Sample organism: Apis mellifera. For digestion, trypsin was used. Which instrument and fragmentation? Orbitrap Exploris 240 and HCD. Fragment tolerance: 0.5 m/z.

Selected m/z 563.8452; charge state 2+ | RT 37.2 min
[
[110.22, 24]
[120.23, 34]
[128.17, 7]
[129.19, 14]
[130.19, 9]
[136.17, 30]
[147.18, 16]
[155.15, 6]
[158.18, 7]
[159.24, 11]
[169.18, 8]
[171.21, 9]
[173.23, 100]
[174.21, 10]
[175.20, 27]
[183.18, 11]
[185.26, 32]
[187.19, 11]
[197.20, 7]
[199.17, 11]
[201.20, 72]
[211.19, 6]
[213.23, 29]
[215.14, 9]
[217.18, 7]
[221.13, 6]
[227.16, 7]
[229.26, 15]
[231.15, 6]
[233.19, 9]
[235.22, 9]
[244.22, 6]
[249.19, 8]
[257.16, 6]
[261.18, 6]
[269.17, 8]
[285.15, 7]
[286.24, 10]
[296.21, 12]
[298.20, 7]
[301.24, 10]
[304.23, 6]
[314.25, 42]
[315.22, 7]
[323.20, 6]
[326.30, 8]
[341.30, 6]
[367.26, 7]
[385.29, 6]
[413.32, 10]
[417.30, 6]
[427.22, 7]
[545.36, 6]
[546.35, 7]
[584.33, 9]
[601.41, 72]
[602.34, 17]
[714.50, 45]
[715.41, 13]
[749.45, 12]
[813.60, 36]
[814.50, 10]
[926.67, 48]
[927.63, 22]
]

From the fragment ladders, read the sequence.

Precursor record: m/z 563.8452 | charge 2+ | neutral mass 1125.676 Da.

From the C-terminus, the y series, with water plus one proton (19.018) as its origin:
y1 175.20: +156.18 = R
y2 304.23: +129.03 = E
y3 417.30: +113.07 = L/I
y5 601.41: +184.11 = maybe A + L/I, or P + S; order not shown
y6 714.50: +113.09 = L/I
y7 813.60: +99.10 = V
y8 926.67: +113.07 = L/I
How far from the last y ion to MH+? 200.01 = maybe A + E, or C + P, or L/I + S, or T + V; order not shown

b ions in order from the N-terminus, measured from a proton (1.007):
b2 201.20: +200.19 = maybe A + E, or C + P, or L/I + S, or T + V; order not shown
b3 314.25: +113.05 = L/I
b4 413.32: +99.07 = V

Result: <200.19>LVL<184.11>LER, incomplete where a mass is shown. Each L may be isoleucine.

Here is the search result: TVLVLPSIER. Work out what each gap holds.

The gap of 200.19 is TV, calculated 200.116.
The gap of 184.11 is PS, calculated 184.085.
Calculated mass 1125.676 Da; observed 1125.676 Da.

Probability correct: 0.99
Fragment matches:
173.23 a(2)
601.41 y(5)
201.20 b(2)
926.67 y(8)
714.50 y(6)
314.25 b(3)
813.60 y(7)
175.20 y(1)
927.63 y(8) M+1
602.34 y(5) M+1
715.41 y(6) M+1
296.21 b(3)-H2O
183.18 b(2)-H2O
286.24 a(3) or y(2)-H2O
301.24 y(5) 2+
413.32 b(4)
814.50 y(7) M+1
584.33 y(5)-NH3
158.18 y(1)-NH3
385.29 a(4)
417.30 y(3)
304.23 y(2)